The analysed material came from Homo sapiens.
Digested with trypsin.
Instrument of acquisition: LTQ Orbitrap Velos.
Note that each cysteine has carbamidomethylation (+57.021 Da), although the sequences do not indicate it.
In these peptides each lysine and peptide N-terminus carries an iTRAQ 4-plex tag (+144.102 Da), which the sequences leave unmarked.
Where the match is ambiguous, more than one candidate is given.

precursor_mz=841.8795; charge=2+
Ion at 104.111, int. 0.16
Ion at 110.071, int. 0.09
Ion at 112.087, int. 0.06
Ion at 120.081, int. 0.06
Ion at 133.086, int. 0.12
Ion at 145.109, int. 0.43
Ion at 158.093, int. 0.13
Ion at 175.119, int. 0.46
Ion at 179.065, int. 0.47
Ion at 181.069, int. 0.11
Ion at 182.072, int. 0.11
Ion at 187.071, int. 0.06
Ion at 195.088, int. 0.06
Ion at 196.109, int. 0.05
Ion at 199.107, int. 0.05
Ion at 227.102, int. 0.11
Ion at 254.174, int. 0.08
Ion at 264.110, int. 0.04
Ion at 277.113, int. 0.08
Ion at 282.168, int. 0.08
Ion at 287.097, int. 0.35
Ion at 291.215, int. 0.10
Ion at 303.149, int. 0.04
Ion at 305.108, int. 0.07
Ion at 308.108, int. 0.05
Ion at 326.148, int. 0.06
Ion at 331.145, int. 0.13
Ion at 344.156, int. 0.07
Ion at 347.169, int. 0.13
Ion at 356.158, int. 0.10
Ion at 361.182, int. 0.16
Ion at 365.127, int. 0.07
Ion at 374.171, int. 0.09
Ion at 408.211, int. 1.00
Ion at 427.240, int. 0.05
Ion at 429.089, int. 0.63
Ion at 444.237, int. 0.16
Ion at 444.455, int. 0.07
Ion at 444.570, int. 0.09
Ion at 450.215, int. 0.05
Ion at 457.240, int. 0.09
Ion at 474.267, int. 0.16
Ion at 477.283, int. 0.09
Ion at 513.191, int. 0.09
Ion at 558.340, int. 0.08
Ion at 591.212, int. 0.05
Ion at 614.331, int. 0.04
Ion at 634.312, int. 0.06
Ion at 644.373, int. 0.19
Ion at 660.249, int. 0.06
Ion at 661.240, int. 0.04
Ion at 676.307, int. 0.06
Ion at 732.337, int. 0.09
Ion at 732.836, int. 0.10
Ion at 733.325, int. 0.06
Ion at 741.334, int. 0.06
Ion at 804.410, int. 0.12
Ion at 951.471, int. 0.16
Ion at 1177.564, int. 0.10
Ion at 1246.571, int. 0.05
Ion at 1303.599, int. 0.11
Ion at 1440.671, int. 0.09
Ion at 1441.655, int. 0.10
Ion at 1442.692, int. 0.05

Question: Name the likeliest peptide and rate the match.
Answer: HGS(ph)PEFCGILGER
How sure: secure, 99%

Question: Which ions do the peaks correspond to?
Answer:
Imm-H	110.071
Imm-R-17	112.087
Imm-F	120.081
whole tag	145.109
y1-17	158.093
y1	175.119
a1	254.174
b1	282.168
internal CGI	331.145
y3-17	344.156
internal PEF-18	356.158
y3	361.182
internal FCG	365.127
internal PEF	374.171
b3-98	408.211
y4-17	457.240
y4	474.267
b5-98	634.312
y6	644.373
y7	804.410
y8	951.471
y10	1177.564
y12-98	1303.599

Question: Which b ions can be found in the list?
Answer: b1.